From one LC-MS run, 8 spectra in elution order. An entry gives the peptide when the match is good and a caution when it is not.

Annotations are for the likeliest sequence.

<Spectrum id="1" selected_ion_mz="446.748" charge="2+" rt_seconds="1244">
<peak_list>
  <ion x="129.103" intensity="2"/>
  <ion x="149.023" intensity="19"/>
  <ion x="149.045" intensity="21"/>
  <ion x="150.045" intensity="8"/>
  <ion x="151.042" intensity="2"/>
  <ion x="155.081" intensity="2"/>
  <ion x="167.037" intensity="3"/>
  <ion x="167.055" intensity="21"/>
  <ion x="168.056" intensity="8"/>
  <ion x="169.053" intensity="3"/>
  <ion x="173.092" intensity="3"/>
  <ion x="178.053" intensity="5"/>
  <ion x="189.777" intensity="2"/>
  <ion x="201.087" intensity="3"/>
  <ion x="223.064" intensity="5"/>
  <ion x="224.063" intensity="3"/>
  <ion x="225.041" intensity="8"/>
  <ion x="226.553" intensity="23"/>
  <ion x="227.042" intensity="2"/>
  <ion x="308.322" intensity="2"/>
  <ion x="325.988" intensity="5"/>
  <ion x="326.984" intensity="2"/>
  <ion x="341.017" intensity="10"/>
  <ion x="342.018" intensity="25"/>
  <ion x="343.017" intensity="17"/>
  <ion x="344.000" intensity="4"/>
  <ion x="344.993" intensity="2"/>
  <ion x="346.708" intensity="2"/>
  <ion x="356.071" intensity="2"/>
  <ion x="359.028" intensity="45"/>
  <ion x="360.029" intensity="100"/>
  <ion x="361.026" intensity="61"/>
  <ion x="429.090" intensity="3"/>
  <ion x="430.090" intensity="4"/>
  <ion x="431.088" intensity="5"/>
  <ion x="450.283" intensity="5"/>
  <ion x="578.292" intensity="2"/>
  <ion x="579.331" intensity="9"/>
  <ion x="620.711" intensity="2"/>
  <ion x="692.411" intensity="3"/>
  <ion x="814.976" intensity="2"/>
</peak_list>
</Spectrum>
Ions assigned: 129.103 y1-18, 173.092 a2, 201.087 b2, 346.708 y5(2+), 450.283 y3, 579.331 y4, 692.411 y5
Match: EAIEFRK [highly likely]

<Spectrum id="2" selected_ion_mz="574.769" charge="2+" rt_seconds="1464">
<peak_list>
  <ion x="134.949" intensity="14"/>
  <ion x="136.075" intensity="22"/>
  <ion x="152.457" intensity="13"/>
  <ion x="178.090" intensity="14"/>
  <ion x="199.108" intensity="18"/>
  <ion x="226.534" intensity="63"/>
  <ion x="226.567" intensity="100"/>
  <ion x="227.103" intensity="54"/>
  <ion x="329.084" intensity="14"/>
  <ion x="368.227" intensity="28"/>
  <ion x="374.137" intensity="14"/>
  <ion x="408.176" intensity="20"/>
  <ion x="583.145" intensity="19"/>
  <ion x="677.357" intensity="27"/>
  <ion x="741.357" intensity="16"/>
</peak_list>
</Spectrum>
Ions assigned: 136.075 Imm-Y, 368.227 b4, 408.176 y3, 677.357 b7-64, 741.357 b7
Match: KPAAPEM(ox)PEY [about even]

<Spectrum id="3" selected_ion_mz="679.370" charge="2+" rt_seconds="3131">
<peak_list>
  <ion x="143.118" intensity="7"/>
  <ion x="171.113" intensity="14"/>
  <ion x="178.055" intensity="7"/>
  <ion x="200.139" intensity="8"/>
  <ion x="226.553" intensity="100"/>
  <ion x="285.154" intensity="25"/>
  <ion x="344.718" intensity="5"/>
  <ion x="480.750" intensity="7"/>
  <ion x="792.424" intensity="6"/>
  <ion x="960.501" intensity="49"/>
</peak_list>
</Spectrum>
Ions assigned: 143.118 a2, 171.113 b2, 285.154 b3, 480.750 y9(2+), 792.424 y7, 960.501 y9
Match: GLNLPASTLNTEK [highly likely]

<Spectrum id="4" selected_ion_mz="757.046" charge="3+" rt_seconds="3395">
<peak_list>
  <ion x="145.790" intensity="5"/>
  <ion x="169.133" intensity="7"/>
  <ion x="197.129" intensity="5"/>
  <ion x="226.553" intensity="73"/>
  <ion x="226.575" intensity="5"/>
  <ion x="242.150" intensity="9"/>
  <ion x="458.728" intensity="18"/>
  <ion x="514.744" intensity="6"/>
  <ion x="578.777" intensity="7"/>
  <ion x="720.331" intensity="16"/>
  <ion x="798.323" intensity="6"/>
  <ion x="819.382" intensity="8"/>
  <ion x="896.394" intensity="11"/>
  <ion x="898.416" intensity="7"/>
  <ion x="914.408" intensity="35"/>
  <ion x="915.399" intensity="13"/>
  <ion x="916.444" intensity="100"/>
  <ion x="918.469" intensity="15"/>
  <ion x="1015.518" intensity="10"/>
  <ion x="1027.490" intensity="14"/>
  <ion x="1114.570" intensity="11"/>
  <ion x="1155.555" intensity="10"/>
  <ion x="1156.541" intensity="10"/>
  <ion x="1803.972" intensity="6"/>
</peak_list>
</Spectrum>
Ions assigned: 169.133 int(VP-28), 197.129 int(VP), 242.150 int(LQ), 458.728 y8(2+), 720.331 y6, 819.382 y7, 896.394 b8-18, 914.408 b8, 916.444 y8, 1015.518 y9, 1027.490 b9, 1114.570 y10, 1155.555 b10
Match: FGHENETVLQVVPVSENNTR [highly likely]

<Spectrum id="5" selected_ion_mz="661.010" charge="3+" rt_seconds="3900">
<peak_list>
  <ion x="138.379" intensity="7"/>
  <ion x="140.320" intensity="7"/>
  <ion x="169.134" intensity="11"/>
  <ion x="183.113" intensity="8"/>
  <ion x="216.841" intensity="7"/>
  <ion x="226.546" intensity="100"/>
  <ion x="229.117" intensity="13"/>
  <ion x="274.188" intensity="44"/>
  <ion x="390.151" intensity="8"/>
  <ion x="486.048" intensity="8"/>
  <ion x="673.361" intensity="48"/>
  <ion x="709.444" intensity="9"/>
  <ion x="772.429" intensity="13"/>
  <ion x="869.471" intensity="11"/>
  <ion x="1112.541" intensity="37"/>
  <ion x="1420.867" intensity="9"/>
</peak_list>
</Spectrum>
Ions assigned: 229.117 b2, 274.188 y2, 673.361 y6, 772.429 y7, 869.471 y8, 1112.541 b10
Match: LDVSTHPFTNPVGLNDVR [highly likely]

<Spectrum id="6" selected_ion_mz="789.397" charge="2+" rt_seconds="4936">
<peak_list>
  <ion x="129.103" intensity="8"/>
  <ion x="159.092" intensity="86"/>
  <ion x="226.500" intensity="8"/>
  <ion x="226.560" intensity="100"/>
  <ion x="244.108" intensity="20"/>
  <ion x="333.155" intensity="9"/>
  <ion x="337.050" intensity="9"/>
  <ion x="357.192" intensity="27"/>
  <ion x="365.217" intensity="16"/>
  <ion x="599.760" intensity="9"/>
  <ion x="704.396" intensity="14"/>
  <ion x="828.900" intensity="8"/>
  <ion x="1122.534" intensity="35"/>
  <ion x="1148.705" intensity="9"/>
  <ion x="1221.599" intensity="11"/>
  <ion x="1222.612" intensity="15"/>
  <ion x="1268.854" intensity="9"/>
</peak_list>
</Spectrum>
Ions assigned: 129.103 y1-18, 159.092 Imm-W, 244.108 int(GW), 357.192 b3, 365.217 y3, 704.396 y6, 1122.534 y10, 1221.599 y11, 1222.612 y11 M+1
Match: LGWVSDDTPIEFAK [highly likely]

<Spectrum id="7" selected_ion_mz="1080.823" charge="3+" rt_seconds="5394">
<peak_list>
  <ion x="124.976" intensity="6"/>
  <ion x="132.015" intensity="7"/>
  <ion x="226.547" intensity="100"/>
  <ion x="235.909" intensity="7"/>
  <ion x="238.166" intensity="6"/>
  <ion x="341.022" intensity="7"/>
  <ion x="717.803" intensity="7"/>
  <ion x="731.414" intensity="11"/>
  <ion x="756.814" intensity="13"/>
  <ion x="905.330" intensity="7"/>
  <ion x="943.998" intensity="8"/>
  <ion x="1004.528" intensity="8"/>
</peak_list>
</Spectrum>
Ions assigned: 731.414 y7, 756.814 b14(2+), 1004.528 y9
Match: TC(cam)NDTVSKETSSSDVIAM(ox)FM(ox)SWGGTLVER [about even]

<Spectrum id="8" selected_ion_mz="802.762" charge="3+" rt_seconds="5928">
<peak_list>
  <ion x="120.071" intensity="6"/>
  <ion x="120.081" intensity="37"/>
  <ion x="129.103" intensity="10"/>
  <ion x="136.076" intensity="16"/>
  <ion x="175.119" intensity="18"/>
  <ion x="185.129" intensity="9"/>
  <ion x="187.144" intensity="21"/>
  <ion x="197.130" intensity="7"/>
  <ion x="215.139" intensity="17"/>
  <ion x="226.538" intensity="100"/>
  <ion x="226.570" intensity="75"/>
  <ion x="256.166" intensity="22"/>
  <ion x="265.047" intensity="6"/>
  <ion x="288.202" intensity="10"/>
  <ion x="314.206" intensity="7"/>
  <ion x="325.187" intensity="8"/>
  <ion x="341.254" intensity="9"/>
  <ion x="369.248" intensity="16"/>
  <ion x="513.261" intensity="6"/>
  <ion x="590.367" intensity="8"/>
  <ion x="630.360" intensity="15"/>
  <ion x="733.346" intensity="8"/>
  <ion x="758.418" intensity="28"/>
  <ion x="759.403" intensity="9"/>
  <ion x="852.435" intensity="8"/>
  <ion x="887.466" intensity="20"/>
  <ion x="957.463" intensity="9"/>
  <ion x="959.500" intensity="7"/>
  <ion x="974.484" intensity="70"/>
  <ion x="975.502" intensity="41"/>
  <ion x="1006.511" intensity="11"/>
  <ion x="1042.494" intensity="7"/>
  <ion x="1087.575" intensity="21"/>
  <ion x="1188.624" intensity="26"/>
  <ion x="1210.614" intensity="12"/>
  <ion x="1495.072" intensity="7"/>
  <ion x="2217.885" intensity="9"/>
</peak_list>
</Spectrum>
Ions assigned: 120.081 Imm-F, 129.103 a2, 175.119 y1, 187.144 int(LT-28), 197.130 int(LT-18), 215.139 int(LT), 256.166 b3, 288.202 y2, 314.206 int(LIS), 341.254 a4, 369.248 b4, 630.360 y5, 758.418 y6, 887.466 y7, 957.463 y8-17, 974.484 y8, 1087.575 y9, 1188.624 y10
Match: VGVLISSGMGGFLTLSEQNEVLR [highly likely]

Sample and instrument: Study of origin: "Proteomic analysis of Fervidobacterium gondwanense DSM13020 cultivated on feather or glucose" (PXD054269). The origin of the sample is Fervidobacterium gondwanense DSM 13020. The peptides come from proteins digested with trypsin. These spectra were measured on Orbitrap Exploris 480.